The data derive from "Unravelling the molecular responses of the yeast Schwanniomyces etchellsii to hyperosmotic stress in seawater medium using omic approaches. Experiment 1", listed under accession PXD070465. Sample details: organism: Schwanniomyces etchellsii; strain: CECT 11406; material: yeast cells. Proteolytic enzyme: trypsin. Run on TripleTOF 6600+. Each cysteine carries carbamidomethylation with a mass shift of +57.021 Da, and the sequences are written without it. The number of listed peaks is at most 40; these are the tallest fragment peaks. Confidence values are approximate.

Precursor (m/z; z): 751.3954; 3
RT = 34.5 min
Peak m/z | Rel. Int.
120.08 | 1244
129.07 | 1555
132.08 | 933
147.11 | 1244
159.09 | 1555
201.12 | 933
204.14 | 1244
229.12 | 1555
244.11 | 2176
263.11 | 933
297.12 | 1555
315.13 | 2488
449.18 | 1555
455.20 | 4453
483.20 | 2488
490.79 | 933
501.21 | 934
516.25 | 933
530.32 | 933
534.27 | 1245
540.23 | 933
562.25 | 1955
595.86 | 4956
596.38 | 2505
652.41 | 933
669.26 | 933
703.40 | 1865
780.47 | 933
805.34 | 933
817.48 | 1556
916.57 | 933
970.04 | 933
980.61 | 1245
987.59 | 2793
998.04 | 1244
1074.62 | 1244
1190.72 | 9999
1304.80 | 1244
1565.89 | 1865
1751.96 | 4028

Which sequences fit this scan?
EQGWGEFDIPITVHLVGVAGK
Posterior probability: 99%

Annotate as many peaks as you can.
y12 1190.72 | y12²⁺ 595.86 | y17 1751.96 | b3 315.13 | b4-H2O 483.20 | int(GW) 244.11 | y15 1565.89 | int(AG) 129.07 | imm(W) 159.09 | int(DI) 229.12 | b3-H2O 297.12 | y10 980.61 | imm(F) 120.08 | y1 147.11 | y2 204.14 | y19²⁺ 998.04 | b4 501.21 | y6 530.32 | b5-H2O 540.23 | y13²⁺ 652.41 | b6-H2O 669.26 | y8 780.47

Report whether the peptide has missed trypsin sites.
There are none.

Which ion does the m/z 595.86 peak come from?
m/z: 595.86 | Ion: y12²⁺ | Description: the last 12 residues (PITVHLVGVAGK), charge 2+

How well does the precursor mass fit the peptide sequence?
A theoretical m/z of 751.3952 puts the error at +0.3 ppm.

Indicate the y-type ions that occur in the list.
y1, y2, y6, y8, y10, y12, y13, y15, y17 and y19.